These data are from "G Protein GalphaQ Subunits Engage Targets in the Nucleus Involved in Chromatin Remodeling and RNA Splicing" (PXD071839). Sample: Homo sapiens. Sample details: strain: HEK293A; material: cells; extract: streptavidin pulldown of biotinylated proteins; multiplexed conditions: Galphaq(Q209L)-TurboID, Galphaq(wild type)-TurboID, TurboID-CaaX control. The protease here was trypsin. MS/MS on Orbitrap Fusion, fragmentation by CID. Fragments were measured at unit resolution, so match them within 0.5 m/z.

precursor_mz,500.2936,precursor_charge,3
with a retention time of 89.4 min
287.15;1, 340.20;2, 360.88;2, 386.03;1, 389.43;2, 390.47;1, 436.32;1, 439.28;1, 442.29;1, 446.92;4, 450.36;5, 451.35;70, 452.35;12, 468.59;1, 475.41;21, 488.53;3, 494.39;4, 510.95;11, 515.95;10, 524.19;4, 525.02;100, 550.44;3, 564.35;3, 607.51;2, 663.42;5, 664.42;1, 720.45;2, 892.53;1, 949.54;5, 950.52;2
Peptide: [TMTpro]-MQVGGDGVK[TMTpro] (near certain, 99%)
Modified residues: a TMTpro tag on the N-terminus and a TMTpro tag on K9; Elemental formula: C52[13C]14H113N13[15N]4O19S; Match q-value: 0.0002; Protein: Neuroblast differentiation-associated protein AHNAK (AHNAK, Q09666); Species: Homo sapiens
Peak assignments:
287.15;1 none, 340.20;2 none, 360.88;2 b4^2, 386.03;1 none, 389.43;2 b5^2, 390.47;1 none, 436.32;1 b1, 439.28;1 none, 442.29;1 none, 446.92;4 b6^2, 450.36;5 none, 451.35;70 y1, 452.35;12 y1 iso1, 468.59;1 none, 475.41;21 b7^2, 488.53;3 none, 494.39;4 precursor-H2O^3, 510.95;11 none, 515.95;10 b8-H2O^2, 524.19;4 none, 525.02;100 b8^2, 550.44;3 y2, 564.35;3 b2, 607.51;2 y3, 663.42;5 b3, 664.42;1 b3 iso1, 720.45;2 b4, 892.53;1 b6, 949.54;5 b7, 950.52;2 b7 iso1